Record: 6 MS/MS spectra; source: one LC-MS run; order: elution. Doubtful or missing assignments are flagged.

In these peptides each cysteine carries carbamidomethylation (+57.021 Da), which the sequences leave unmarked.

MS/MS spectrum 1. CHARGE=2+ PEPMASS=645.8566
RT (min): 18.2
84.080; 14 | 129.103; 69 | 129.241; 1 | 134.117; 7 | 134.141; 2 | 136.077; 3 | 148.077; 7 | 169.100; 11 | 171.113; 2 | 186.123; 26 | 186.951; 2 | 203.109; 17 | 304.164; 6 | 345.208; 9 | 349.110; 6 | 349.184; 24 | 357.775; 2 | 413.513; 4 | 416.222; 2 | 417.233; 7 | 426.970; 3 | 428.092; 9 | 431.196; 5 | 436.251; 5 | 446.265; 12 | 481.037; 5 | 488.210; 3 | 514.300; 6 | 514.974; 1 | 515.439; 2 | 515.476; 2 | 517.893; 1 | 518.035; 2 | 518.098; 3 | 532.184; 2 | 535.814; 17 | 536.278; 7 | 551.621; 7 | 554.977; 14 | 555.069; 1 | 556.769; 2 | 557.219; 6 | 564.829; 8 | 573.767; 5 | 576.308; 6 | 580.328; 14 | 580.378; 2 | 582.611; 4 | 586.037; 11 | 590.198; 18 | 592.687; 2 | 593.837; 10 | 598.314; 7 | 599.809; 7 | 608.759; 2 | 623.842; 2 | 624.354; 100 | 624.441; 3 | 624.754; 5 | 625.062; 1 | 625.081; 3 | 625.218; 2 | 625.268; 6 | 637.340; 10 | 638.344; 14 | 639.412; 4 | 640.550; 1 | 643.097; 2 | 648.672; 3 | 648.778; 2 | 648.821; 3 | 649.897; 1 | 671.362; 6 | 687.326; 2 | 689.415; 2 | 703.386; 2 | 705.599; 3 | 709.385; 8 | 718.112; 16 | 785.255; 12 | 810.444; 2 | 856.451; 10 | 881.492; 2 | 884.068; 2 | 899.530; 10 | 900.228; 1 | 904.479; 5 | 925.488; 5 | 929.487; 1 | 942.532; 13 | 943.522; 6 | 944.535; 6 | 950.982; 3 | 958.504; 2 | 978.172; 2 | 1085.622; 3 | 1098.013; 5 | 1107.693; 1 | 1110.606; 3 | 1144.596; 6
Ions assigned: 84.080 -> immonium K-NH3, 129.103 -> y1-H2O, 136.077 -> immonium Y, 345.208 -> y3, 349.184 -> b3, 446.265 -> y4, 535.814 -> y9²⁺, 637.340 -> precursor-NH3²⁺, 925.488 -> y8-NH3, 929.487 -> b8-NH3, 942.532 -> y8, 1110.606 -> y10-NH3, 1144.596 -> b10
Putative IDs:
- YGKPVK(+43.01)ETPTK 35%
Precursor neutral mass: 1289.699 Da

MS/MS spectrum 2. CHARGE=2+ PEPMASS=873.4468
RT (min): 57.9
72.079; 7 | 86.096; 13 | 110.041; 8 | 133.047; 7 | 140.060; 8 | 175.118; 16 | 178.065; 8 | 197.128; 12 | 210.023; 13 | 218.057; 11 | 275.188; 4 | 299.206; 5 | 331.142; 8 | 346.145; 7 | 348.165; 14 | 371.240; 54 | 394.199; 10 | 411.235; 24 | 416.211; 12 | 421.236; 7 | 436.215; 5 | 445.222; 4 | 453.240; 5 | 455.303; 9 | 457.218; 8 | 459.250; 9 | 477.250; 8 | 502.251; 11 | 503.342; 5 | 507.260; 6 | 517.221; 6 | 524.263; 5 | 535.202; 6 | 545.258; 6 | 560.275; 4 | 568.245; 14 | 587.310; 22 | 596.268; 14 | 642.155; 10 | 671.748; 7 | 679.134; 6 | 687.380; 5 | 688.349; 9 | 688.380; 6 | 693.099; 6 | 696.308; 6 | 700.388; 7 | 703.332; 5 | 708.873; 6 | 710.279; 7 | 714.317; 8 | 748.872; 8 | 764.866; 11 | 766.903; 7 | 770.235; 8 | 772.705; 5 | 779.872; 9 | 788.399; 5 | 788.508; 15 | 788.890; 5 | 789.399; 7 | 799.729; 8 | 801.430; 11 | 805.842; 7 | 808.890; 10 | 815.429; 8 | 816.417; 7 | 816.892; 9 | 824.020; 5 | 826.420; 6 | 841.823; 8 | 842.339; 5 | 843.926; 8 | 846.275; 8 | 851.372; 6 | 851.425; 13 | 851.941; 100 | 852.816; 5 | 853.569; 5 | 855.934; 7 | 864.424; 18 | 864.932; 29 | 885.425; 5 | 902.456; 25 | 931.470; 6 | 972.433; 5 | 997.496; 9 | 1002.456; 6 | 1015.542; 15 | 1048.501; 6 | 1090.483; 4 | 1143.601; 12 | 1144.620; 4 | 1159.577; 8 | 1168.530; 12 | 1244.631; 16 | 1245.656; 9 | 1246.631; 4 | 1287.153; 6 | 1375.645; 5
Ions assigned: 72.079 -> immonium V, 86.096 -> immonium L/I, 175.118 -> y1, 331.142 -> b3, 371.240 -> y3, 502.251 -> b4, 587.310 -> y5, 700.388 -> y6, 714.317 -> b6-NH3, 779.872 -> y13-NH3²⁺, 788.399 -> y13²⁺, 815.429 -> y7, 816.892 -> y14²⁺, 826.420 -> b7-H2O, 864.424 -> precursor-H2O²⁺, 864.932 -> precursor-NH3²⁺, 885.425 -> y8-NH3, 902.456 -> y8, 931.470 -> b8, 1015.542 -> y9, 1143.601 -> y10, 1159.577 -> b10, 1244.631 -> y11, 1246.631 -> b11, 1375.645 -> b12
Putative IDs:
- LGCK(+43.01)TQLSDLSEPVR 85%
Bonds covered: 13 of 14; Precursor neutral mass: 1744.879 Da

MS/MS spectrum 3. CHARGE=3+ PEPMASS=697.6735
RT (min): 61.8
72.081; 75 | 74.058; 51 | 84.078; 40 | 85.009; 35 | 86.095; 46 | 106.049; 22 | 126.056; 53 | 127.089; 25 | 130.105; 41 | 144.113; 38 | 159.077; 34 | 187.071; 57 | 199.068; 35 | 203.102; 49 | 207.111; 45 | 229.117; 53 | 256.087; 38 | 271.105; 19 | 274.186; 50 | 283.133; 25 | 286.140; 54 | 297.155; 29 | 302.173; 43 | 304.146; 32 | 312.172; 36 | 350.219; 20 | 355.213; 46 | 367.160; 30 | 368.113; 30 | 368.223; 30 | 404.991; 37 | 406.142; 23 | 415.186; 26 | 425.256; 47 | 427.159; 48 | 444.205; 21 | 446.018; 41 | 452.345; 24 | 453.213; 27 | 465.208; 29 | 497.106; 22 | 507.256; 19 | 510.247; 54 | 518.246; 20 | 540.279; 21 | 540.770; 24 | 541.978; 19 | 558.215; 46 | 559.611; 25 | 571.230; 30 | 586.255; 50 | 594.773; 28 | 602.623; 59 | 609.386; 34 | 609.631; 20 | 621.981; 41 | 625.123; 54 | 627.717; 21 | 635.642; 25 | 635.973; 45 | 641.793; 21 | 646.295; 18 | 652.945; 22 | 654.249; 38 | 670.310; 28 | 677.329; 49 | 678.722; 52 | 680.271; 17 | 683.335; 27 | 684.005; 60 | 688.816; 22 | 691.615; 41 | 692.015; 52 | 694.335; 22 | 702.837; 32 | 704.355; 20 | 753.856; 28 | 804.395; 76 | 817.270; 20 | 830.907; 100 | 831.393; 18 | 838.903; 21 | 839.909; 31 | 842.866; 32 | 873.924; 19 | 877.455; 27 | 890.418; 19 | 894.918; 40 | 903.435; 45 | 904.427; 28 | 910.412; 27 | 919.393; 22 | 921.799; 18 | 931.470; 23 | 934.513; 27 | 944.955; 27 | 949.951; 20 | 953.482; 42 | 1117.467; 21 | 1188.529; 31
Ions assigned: 72.081 -> immonium V, 74.058 -> immonium T, 86.095 -> immonium L/I, 159.077 -> a2, 187.071 -> b2, 286.140 -> b3, 312.172 -> y2, 415.186 -> b4, 425.256 -> y3, 540.279 -> y4, 586.255 -> b11-NH3²⁺, 594.773 -> b11²⁺, 602.623 -> y15³⁺, 635.642 -> y16³⁺, 635.973 -> y16³⁺ 13C, 646.295 -> y11²⁺, 670.310 -> b6-NH3, 694.335 -> y12-NH3²⁺, 702.837 -> y12²⁺, 804.395 -> y6, 838.903 -> y14²⁺, 890.418 -> b16²⁺, 894.918 -> y15-NH3²⁺, 903.435 -> y15²⁺, 949.951 -> b17-H2O²⁺, 1188.529 -> b11
Putative IDs:
- DAVEK(+43.01)TISEGDVTYDLHR 85%
Bonds covered: 10 of 17; Precursor neutral mass: 2089.999 Da

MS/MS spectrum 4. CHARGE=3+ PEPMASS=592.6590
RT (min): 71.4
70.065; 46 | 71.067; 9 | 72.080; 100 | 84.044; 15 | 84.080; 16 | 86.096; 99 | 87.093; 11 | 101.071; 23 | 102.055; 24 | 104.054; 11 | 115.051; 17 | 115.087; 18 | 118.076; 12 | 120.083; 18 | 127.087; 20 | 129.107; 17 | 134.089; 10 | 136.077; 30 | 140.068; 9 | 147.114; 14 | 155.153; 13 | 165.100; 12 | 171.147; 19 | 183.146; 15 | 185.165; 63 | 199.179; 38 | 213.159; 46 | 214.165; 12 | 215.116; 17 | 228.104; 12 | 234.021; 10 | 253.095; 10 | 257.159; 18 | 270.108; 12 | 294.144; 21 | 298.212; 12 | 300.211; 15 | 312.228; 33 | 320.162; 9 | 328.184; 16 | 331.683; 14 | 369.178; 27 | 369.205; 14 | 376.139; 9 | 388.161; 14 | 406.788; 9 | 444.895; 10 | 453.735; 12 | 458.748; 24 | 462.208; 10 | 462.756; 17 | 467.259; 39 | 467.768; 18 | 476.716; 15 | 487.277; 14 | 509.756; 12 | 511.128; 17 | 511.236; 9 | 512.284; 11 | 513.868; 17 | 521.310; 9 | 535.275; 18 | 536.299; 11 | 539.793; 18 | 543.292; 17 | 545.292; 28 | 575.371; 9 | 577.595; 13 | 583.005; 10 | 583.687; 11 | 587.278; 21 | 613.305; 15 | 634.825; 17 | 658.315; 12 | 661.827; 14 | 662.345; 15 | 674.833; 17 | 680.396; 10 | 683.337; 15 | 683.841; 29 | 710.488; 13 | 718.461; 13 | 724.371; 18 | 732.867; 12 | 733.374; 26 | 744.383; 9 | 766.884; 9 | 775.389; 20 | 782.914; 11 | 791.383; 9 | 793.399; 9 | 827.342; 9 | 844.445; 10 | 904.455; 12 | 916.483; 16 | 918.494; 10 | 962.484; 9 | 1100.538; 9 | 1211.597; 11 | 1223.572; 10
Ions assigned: 70.065 -> immonium P, 71.067 -> immonium P 13C, 72.080 -> immonium V, 84.044 -> immonium Q-NH3, 84.080 -> immonium K-NH3, 86.096 -> immonium L/I, 101.071 -> immonium Q, 120.083 -> immonium F, 136.077 -> immonium Y, 185.165 -> a2, 213.159 -> b2, 270.108 -> internal-GPD, 312.228 -> b3, 369.178 -> internal-VGPD, 458.748 -> y8-NH3²⁺, 467.259 -> y8²⁺, 539.793 -> y9-H2O²⁺, 674.833 -> y12-NH3²⁺, 680.396 -> b7, 683.337 -> y12²⁺, 724.371 -> y13-NH3²⁺, 732.867 -> y13²⁺, 916.483 -> y8-NH3, 1211.597 -> y10
Putative IDs:
- VLVVGPDYPKSGVFQK(+43.01) 55%
- VLVVGPDYPK(+43.01)SGVFQK 35%
Localization is not certain.
Precursor neutral mass: 1774.955 Da

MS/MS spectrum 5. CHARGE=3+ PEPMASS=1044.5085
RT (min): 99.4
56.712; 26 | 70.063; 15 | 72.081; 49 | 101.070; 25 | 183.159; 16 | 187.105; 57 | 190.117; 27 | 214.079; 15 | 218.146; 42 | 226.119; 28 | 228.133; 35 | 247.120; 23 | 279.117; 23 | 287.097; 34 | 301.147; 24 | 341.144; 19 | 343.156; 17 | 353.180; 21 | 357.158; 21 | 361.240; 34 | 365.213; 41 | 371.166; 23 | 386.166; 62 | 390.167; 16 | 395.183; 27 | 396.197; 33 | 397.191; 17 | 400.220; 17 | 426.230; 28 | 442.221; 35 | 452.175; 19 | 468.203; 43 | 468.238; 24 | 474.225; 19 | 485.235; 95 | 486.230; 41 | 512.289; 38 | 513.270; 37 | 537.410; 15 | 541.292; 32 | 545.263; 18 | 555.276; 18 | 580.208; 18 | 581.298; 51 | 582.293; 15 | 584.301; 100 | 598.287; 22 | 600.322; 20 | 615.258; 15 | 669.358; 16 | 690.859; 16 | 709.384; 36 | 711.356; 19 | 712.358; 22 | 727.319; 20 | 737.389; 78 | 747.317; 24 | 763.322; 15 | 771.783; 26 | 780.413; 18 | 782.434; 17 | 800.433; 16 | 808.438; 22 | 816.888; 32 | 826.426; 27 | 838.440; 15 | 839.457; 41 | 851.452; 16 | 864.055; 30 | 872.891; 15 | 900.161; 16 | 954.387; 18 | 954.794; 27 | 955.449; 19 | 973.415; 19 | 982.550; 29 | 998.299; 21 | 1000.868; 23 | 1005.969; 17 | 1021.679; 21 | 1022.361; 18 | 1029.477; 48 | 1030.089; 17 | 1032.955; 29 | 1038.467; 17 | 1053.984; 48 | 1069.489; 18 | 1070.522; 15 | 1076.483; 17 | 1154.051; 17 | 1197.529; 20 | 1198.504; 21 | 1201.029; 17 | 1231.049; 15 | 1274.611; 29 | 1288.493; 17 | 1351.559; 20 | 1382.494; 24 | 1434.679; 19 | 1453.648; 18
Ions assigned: 70.063 -> immonium P, 72.081 -> immonium V, 101.070 -> immonium Q, 218.146 -> y2, 226.119 -> internal-APG, 228.133 -> internal-VGA, 287.097 -> b2, 365.213 -> y3, 386.166 -> b3, 468.203 -> b4-NH3, 485.235 -> b4, 512.289 -> y4, 555.276 -> internal-PGLEGT, 584.301 -> b5, 712.358 -> b6, 727.319 -> y13²⁺, 737.389 -> y6, 838.440 -> y7, 1053.984 -> y20²⁺, 1154.051 -> y22²⁺, 1197.529 -> y10, 1274.611 -> y24²⁺, 1453.648 -> y13
Putative IDs:
- (+43.01)-DQVVVQIEAPGLEGTVGAQDDETPQFFAK 90%
Bonds covered: 14 of 28; Precursor neutral mass: 3130.504 Da

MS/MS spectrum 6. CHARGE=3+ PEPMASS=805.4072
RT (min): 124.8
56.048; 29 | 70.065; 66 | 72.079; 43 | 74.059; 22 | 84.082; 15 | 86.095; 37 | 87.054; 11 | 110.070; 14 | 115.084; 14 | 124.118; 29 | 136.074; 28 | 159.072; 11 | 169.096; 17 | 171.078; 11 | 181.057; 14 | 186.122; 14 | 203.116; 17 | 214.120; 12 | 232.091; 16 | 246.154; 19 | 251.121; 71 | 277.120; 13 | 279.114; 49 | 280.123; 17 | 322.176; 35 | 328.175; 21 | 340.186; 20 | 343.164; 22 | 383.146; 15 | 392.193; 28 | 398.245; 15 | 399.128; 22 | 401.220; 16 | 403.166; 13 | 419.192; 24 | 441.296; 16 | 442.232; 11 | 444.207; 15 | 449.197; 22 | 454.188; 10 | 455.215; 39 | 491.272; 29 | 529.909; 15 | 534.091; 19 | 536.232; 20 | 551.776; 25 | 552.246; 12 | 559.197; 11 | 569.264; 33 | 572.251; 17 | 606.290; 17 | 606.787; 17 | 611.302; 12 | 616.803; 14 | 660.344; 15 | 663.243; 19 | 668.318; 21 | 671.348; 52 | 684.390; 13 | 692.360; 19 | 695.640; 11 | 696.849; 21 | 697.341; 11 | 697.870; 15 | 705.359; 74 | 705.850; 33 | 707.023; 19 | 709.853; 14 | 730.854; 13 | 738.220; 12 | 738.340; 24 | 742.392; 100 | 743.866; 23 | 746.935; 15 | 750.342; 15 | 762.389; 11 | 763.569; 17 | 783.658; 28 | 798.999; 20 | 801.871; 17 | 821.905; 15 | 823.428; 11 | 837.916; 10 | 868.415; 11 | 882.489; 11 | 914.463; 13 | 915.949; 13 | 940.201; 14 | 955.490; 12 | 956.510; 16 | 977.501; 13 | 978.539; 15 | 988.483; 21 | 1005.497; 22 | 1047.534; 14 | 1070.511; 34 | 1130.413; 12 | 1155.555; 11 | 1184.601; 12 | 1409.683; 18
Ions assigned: 70.065 -> immonium P, 72.079 -> immonium V, 86.095 -> immonium L/I, 87.054 -> immonium N, 136.074 -> immonium Y, 251.121 -> a2, 279.114 -> b2, 340.186 -> internal-LPE, 392.193 -> b3, 491.272 -> b4, 551.776 -> b9²⁺, 606.290 -> b5, 668.318 -> internal-PELDNV, 671.348 -> y5, 696.849 -> y12-NH3²⁺, 705.359 -> y12²⁺, 742.392 -> y6, 823.428 -> y7-H2O, 915.949 -> b16²⁺, 955.490 -> y8, 977.501 -> a8, 988.483 -> b8-NH3, 1005.497 -> b8, 1070.511 -> y9, 1409.683 -> y12
Putative IDs:
- FMLVDDK(+43.01)LPELDNVASYVFR 85%
Bonds covered: 11 of 19; Precursor neutral mass: 2413.200 Da

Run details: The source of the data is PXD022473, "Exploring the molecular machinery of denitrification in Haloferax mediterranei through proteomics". The analysed material came from Haloferax mediterranei ATCC 33500. Peptides were generated by digestion with trypsin. Fragmentation type: CID.